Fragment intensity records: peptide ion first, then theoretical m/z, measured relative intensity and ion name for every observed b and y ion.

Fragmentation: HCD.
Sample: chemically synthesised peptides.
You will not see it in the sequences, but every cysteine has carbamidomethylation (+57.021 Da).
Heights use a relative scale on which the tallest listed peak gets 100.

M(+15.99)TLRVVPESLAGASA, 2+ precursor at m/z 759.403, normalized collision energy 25
177.087 ; intensité 18 "y2+"
248.124 ; intensité 4 "y3+"
249.090 ; intensité 2 "b2+"
305.146 ; intensité 6 "y4+"
376.183 ; intensité 14 "y5+"
407.236 ; intensité 1 "b7++"
471.758 ; intensité 2 "b8++"
489.267 ; intensité 2 "y6+"
515.273 ; intensité 14 "b9++"
518.276 ; intensité 2 "b4+"
571.816 ; intensité 27 "b10++"
576.299 ; intensité 3 "y7+"
607.334 ; intensité 22 "b11++"
617.344 ; intensité 5 "b5+"
635.845 ; intensité 34 "b12++"
671.363 ; intensité 21 "b13++"
705.341 ; intensité 2 "y8+"
714.879 ; intensité 11 "b14++"
716.412 ; intensité 100 "b6+"
802.394 ; intensité 41 "y9+"
813.465 ; intensité 1 "b7+"
901.463 ; intensité 2 "y10+"
942.508 ; intensité 7 "b8+"
1029.540 ; intensité 11 "b9+"
1142.624 ; intensité 20 "b10+"
1213.661 ; intensité 17 "b11+"
1270.682 ; intensité 6 "b12+"
1341.719 ; intensité 4 "b13+"

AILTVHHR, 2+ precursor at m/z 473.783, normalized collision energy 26
175.119 ; intensité 13 "y1+"
185.128 ; intensité 46 "b2+"
274.656 ; intensité 4 "y4++"
298.213 ; intensité 12 "b3+"
312.178 ; intensité 15 "y2+"
325.180 ; intensité 21 "y5++"
381.722 ; intensité 100 "y6++"
399.260 ; intensité 8 "b4+"
438.264 ; intensité 13 "y7++"
449.237 ; intensité 36 "y3+"
548.305 ; intensité 24 "y4+"
635.388 ; intensité 8 "b6+"
649.353 ; intensité 63 "y5+"
762.437 ; intensité 82 "y6+"
772.446 ; intensité 7 "b7+"

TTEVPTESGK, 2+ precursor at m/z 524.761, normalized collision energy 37
147.113 ; intensité 3 "y1+"
203.103 ; intensité 19 "b2+"
204.134 ; intensité 4 "y2+"
291.166 ; intensité 19 "y3+"
309.658 ; intensité 8 "y6++"
332.145 ; intensité 10 "b3+"
420.209 ; intensité 11 "y4+"
521.257 ; intensité 11 "y5+"
618.309 ; intensité 100 "y6+"
717.378 ; intensité 18 "y7+"
846.420 ; intensité 14 "y8+"

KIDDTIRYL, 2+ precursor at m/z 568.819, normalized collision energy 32
132.102 ; intensité 1 "y1+"
242.186 ; intensité 5 "b2+"
295.165 ; intensité 2 "y2+"
357.213 ; intensité 4 "b3+"
421.740 ; intensité 4 "b7++"
451.266 ; intensité 4 "y3+"
472.240 ; intensité 4 "b4+"
503.272 ; intensité 2 "b8++"
564.350 ; intensité 5 "y4+"
573.288 ; intensité 1 "b5+"
665.398 ; intensité 26 "y5+"
686.372 ; intensité 1 "b6+"
780.425 ; intensité 25 "y6+"
842.473 ; intensité 1 "b7+"
895.452 ; intensité 100 "y7+"
1008.536 ; intensité 53 "y8+"

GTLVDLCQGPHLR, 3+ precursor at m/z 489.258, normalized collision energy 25
159.076 ; intensité 11 "b2+"
175.119 ; intensité 5 "y1+"
272.160 ; intensité 9 "b3+"
288.203 ; intensité 3 "y2+"
371.229 ; intensité 5 "b4+"
434.216 ; intensité 19 "y7++"
490.758 ; intensité 25 "y8++"
522.315 ; intensité 6 "y4+"
548.272 ; intensité 100 "y9++"
579.336 ; intensité 12 "y5+"
597.806 ; intensité 79 "y10++"
654.348 ; intensité 36 "y11++"
707.395 ; intensité 8 "y6+"
867.425 ; intensité 7 "y7+"
980.509 ; intensité 2 "y8+"
1095.536 ; intensité 3 "y9+"

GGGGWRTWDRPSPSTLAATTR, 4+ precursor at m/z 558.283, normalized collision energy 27
115.050 ; intensité 2 "b2+"
175.119 ; intensité 8 "y1+"
260.148 ; intensité 4 "y5++"
276.167 ; intensité 6 "y2+"
286.140 ; intensité 3 "b6++"
316.690 ; intensité 6 "y6++"
377.214 ; intensité 31 "y3+"
448.251 ; intensité 68 "y4+"
458.244 ; intensité 3 "y13+++"
519.289 ; intensité 100 "y5+"
565.268 ; intensité 5 "b10++"
632.373 ; intensité 10 "y6+"
657.310 ; intensité 13 "b12++"
706.028 ; intensité 9 "y19+++"
749.353 ; intensité 18 "b14++"
799.877 ; intensité 88 "b15++"
856.419 ; intensité 40 "b16++"
891.937 ; intensité 10 "b17++"
973.427 ; intensité 5 "b9+"

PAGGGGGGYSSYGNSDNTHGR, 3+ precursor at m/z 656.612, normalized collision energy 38
169.097 ; intensité 35 "b2+"
175.119 ; intensité 28 "y1+"
226.119 ; intensité 30 "b3+"
232.140 ; intensité 53 "y2+"
283.140 ; intensité 14 "b4+"
369.199 ; intensité 48 "y3+"
470.247 ; intensité 20 "y4+"
511.226 ; intensité 41 "b8+"
584.290 ; intensité 57 "y5+"
674.289 ; intensité 21 "b9+"
699.317 ; intensité 27 "y6+"
786.349 ; intensité 36 "y7+"
843.349 ; intensité 22 "y17++"
900.392 ; intensité 32 "y8+"
957.413 ; intensité 100 "y9+"
1120.477 ; intensité 33 "y10+"
1207.509 ; intensité 23 "y11+"

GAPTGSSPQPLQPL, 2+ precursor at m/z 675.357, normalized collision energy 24
132.102 ; intensité 2 "y1+"
226.119 ; intensité 1 "b3+"
229.155 ; intensité 100 "y2+"
327.166 ; intensité 1 "b4+"
357.213 ; intensité 4 "y3+"
384.188 ; intensité 1 "b5+"
471.220 ; intensité 8 "b6+"
558.252 ; intensité 3 "b7+"
567.350 ; intensité 12 "y5+"
655.305 ; intensité 4 "b8+"
783.363 ; intensité 11 "b9+"
792.461 ; intensité 5 "y7+"
879.493 ; intensité 6 "y8+"
993.500 ; intensité 9 "b11+"
1023.547 ; intensité 1 "y10+"
1121.559 ; intensité 46 "b12+"

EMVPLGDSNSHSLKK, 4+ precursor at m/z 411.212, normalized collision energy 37
147.113 ; intensité 94 "y1+"
159.113 ; intensité 4 "y4+++"
261.090 ; intensité 100 "b2+"
275.208 ; intensité 33 "y2+"
360.159 ; intensité 57 "b3+"
388.292 ; intensité 12 "y3+"
450.749 ; intensité 11 "y8++"
457.212 ; intensité 26 "b4+"
475.324 ; intensité 38 "y4+"
508.262 ; intensité 16 "y9++"
536.773 ; intensité 20 "y10++"
612.383 ; intensité 19 "y5+"
699.415 ; intensité 22 "y6+"
813.458 ; intensité 9 "y7+"
900.490 ; intensité 12 "y8+"

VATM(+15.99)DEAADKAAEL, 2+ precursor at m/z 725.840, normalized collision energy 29
132.102 ; intensité 31 "y1+"
171.113 ; intensité 73 "b2+"
261.145 ; intensité 46 "y2+"
272.160 ; intensité 45 "b3+"
332.182 ; intensité 21 "y3+"
403.219 ; intensité 7 "y4+"
419.196 ; intensité 19 "b4+"
524.734 ; intensité 16 "b10++"
531.314 ; intensité 36 "y5+"
534.223 ; intensité 31 "b5+"
560.253 ; intensité 36 "b11++"
590.264 ; intensité 14 "y11++"
595.772 ; intensité 32 "b12++"
640.787 ; intensité 72 "y12++"
646.341 ; intensité 49 "y6+"
660.293 ; intensité 46 "b13++"
663.265 ; intensité 18 "b6+"
676.306 ; intensité 8 "y13++"
717.378 ; intensité 96 "y7+"
734.303 ; intensité 22 "b7+"
788.415 ; intensité 88 "y8+"
805.340 ; intensité 16 "b8+"
917.457 ; intensité 42 "y9+"
920.367 ; intensité 34 "b9+"
1032.484 ; intensité 100 "y10+"
1048.462 ; intensité 21 "b10+"
1119.499 ; intensité 30 "b11+"
1179.520 ; intensité 40 "y11+"
1190.536 ; intensité 60 "b12+"
1280.568 ; intensité 33 "y12+"
1319.578 ; intensité 14 "b13+"
1351.605 ; intensité 11 "y13+"

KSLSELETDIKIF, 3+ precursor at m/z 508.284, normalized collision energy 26
166.086 ; intensité 46 "y1+"
216.134 ; intensité 1 "b2+"
260.678 ; intensité 1 "y4++"
273.150 ; intensité 3 "b5++"
279.170 ; intensité 9 "y2+"
318.192 ; intensité 5 "y5++"
329.218 ; intensité 7 "b3+"
329.692 ; intensité 8 "b6++"
368.716 ; intensité 53 "y6++"
394.213 ; intensité 16 "b7++"
407.265 ; intensité 26 "y3+"
416.250 ; intensité 5 "b4+"
433.237 ; intensité 5 "y7++"
444.737 ; intensité 10 "b8++"
489.779 ; intensité 2 "y8++"
520.349 ; intensité 40 "y4+"
545.293 ; intensité 100 "b5+"
622.840 ; intensité 4 "b11++"
635.376 ; intensité 47 "y5+"
658.377 ; intensité 87 "b6+"
679.382 ; intensité 32 "b12++"
736.424 ; intensité 84 "y6+"
787.420 ; intensité 56 "b7+"
865.467 ; intensité 17 "y7+"
888.467 ; intensité 4 "b8+"
1003.494 ; intensité 6 "b9+"
1116.578 ; intensité 7 "b10+"